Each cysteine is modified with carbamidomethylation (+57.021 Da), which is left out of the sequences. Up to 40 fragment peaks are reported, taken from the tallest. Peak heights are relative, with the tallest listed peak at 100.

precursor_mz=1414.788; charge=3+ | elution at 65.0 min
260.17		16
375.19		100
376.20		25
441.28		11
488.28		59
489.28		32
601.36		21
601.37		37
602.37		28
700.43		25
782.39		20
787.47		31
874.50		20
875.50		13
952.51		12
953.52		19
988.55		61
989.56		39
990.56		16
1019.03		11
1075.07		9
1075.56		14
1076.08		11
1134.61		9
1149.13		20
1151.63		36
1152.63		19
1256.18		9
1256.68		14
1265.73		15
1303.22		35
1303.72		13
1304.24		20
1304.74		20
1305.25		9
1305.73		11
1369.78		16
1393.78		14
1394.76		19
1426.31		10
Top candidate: VLPGWGTAGIM(+15.99)LIFMTLFAIFLTIILEIYNSSVILDIK (possible, 50%) / VLPGWGTAGIMLIFM(+15.99)TLFAIFLTIILEIYNSSVILDIK (possible, 40%)
Neutral mass: 4241.342 Da
Marked peaks (best match): [(260.17, "y2 +IK"), (375.19, "y3 +D"), (488.28, "y4 +L"), (601.37, "y5 +I"), (700.43, "y6 +V"), (787.47, "y7 +S"), (874.50, "y8 +S"), (988.55, "y9 +N"), (1151.63, "y10 +Y"), (1393.78, "y12 +EI"), (782.39, "b8"), (952.51, "b10 +GI"), (1019.03, "b19^2"), (1075.56, "b20^2 +I"), (1134.61, "y10-17"), (1303.22, "b24-18^2"), (376.20, "y3 iso1"), (875.50, "y8 iso1"), (989.56, "y9 iso1"), (1152.63, "y10 iso1")]

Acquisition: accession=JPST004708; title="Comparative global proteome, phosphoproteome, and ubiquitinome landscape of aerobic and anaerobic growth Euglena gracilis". Sample origin: Euglena gracilis. The sample: strain: NIES-48; material: cells; treatment: aerobic; medium: nitrogen-free modified Cramer-Myers medium pH 3.5; extract: K-epsilon-GG ubiquitin remnant peptide enrichment; method: timsTOF HT, 60 min gradient, DDA. Proteins were proteolysed with trypsin. Fragment m/z values are accurate only to about 0.5.